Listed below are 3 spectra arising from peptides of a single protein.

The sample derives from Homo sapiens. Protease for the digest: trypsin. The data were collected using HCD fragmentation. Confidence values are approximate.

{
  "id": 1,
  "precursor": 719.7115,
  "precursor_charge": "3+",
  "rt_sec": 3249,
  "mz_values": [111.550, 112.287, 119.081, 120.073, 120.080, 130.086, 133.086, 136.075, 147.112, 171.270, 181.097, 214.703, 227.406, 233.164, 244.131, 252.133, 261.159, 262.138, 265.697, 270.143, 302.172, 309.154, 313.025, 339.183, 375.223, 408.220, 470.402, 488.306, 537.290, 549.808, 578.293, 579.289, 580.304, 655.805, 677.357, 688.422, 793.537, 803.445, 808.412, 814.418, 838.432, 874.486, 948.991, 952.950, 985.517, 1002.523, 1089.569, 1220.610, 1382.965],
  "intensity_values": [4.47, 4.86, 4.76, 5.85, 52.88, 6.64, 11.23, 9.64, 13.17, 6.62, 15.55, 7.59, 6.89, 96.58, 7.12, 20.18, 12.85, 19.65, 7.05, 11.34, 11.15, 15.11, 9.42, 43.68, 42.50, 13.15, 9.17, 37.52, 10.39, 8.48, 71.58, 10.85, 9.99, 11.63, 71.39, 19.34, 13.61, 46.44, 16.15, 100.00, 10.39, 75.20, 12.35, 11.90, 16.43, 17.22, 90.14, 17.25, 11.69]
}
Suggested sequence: FLPTAPPNVMSQADTVILDK
Chance of being right: 99%
Fragment annotation: 147.112 (y1) | 262.138 (y2) | 375.223 (y3) | 488.306 (y4) | 688.422 (y6) | 803.445 (y7) | 874.486 (y8) | 1089.569 (y10) | 1220.610 (y11) | 814.418 (y15^2) | 948.991 (y18^2) | 261.159 (b2) | 130.086 (y1-NH3) | 244.131 (y2-H2O) | 985.517 (y9-NH3) | 233.164 (a2) | 252.133 (int PTA-H2O) | 270.143 (int PTA) | 309.154 (int PPN) | 408.220 (int PPNV) | 578.293 (int PTAPPN) | 120.080 (imm F)

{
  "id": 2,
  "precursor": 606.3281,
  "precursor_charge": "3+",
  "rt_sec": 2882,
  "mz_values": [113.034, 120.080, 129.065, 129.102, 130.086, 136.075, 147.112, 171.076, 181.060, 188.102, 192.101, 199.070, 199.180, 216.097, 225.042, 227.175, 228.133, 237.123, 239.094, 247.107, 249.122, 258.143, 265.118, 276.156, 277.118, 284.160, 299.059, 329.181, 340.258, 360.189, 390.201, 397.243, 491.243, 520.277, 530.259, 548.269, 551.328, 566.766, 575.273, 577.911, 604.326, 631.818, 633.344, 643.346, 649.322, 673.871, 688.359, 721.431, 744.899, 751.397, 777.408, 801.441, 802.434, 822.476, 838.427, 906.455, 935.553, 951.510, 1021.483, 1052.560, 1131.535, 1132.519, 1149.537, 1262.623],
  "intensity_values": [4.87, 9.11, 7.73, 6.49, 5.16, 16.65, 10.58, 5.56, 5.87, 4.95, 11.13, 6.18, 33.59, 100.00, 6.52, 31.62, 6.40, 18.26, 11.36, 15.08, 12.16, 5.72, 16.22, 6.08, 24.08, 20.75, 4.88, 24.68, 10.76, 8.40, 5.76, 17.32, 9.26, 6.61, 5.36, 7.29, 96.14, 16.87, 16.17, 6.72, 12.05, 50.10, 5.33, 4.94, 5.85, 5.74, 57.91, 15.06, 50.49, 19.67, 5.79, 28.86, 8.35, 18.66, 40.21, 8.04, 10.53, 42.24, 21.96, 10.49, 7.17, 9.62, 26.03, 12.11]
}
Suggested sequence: TNILLIQDEKEMLEK
Chance of being right: 99%
Fragment annotation: 147.112 (y1) | 276.156 (y2) | 520.277 (y4) | 649.322 (y5) | 777.408 (y6) | 906.455 (y7) | 1021.483 (y8) | 1149.537 (y9) | 575.273 (y9^2) | 1262.623 (y10) | 631.818 (y10^2) | 688.359 (y11^2) | 744.899 (y12^2) | 801.441 (y13^2) | 216.097 (b2) | 329.181 (b3) | 129.102 (y1-H2O) | 130.086 (y1-NH3) | 258.143 (y2-H2O) | 1131.535 (y9-H2O) | 1132.519 (y9-NH3) | 566.766 (y9-NH3^2) | 199.070 (b2-NH3) | 188.102 (a2) | 199.180 (int IL-CO) | 227.175 (int IL) | 228.133 (int NI) | 340.258 (int ILL)

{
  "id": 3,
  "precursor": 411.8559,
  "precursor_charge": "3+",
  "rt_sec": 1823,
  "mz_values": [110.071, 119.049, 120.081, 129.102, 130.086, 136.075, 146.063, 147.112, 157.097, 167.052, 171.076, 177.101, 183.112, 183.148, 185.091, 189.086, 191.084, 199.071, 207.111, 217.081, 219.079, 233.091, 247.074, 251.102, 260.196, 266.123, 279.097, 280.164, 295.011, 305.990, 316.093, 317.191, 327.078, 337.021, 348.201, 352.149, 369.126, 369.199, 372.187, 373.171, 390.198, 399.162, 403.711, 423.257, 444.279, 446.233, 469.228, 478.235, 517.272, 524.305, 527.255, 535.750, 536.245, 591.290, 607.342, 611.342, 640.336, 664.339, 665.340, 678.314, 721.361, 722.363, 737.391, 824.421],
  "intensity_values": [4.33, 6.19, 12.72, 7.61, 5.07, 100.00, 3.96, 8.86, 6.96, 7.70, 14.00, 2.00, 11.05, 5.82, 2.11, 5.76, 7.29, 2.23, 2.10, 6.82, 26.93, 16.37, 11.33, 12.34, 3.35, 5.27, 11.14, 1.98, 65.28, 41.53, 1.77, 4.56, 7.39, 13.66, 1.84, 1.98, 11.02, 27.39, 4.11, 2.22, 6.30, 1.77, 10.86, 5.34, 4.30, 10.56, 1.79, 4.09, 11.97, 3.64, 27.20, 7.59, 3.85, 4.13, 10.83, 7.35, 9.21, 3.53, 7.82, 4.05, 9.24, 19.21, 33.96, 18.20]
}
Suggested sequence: YDMSPIHQDK
Chance of being right: 99%
Fragment annotation: 147.112 (y1) | 390.198 (y3) | 527.255 (y4) | 640.336 (y5) | 737.391 (y6) | 369.199 (y6^2) | 824.421 (y7) | 478.235 (y8^2) | 535.750 (y9^2) | 279.097 (b2) | 129.102 (y1-H2O) | 130.086 (y1-NH3) | 372.187 (y3-H2O) | 373.171 (y3-NH3) | 403.711 (y7-H2O^2) | 469.228 (y8-H2O^2) | 251.102 (a2) | 157.097 (int SP-CO) | 185.091 (int SP) | 191.084 (int MS-CO) | 219.079 (int MS) | 247.074 (int DM) | 266.123 (int HQ) | 348.201 (int PIH) | 591.290 (int PIHQD) | 110.071 (imm H) | 136.075 (imm Y)

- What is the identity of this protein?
  Coiled-coil domain-containing protein 110 (CCDC110, Q8TBZ0).

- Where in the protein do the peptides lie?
  FLPTAPPNVMSQADTVILDK (203-222), YDMSPIHQDK (281-290), TNILLIQDEKEMLEK (576-590).

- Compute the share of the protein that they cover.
  Sequence coverage is 5% (45 of 833 residues).